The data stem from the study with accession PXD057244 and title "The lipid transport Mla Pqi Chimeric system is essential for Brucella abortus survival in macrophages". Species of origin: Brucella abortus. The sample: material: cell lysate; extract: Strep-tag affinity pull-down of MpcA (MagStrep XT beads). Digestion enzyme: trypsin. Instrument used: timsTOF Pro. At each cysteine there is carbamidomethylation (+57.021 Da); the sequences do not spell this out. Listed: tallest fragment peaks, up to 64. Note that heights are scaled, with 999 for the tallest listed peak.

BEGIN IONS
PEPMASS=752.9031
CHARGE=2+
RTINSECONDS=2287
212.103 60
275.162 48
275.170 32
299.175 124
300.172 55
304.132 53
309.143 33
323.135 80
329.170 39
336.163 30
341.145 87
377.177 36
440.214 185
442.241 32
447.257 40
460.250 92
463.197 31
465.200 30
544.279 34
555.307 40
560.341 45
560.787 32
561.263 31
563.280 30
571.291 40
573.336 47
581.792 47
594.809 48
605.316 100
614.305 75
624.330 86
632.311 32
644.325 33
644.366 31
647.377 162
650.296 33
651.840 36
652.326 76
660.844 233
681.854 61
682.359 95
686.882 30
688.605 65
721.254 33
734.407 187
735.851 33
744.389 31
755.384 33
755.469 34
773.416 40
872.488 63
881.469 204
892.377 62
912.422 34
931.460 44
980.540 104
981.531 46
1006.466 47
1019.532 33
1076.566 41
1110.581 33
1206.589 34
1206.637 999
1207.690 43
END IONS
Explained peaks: 447.257: y4; 560.341: y5; 647.377: y6; 734.407: y7; 881.469: y8; 980.540: y9; 555.307: y10++; 1206.637: y11; 660.844: y12++; 299.175: b3; 624.330: b6; 594.809: y11-H2O++; 651.840: y12-H2O++; 652.326: y12-NH3++; 744.389: precursor-NH3++; 212.103: internal NP; 323.135: internal NPE-H2O; 341.145: internal NPE; 440.214: internal NPEV
Assignment: AINPEVFSSLQATK
Estimated probability: 0.99
Mods: none | Molecular formula: C67H109N17O22 | Error: -1.1 ppm | Explained intensity: 59% | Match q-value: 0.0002 | Protein match: Kinesin (BruAb1_1029, Q57DA5) | Position in protein: 198-211 | Species: Brucella abortus | Neutral mass: 1503.792 Da
Likely co-fragmented peptide: AAVGEGFVEAIGQAGK [z=2] - 275.170: y3; 460.250: y5; 573.336: y6; 773.416: y8; 872.488: y9; 931.460: b10